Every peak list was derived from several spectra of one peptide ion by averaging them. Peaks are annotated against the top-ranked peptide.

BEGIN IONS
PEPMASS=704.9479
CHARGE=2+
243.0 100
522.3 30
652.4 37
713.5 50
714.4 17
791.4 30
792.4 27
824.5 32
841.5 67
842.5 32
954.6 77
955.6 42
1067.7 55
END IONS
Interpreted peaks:
713.5	y7
841.5	y8 +Q
954.6	y9 +L
1067.7	y10 +L
243.0	b2 +QN
824.5	y8-NH3
791.4	b7-H2O
714.4	y7 isotope
842.5	y8 isotope
955.6	y9 isotope
Best match: QNVLLQLLALVGK
ID confidence: highly likely, 90%
Modified residues: none | Formula: C65H117N17O17 | Theoretical neutral mass: 1407.8813 Da | Bond coverage: 5 of 12

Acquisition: The sample is from Zea mays. These are HCD spectra. The fragment scans are low resolution (about ±0.5 m/z).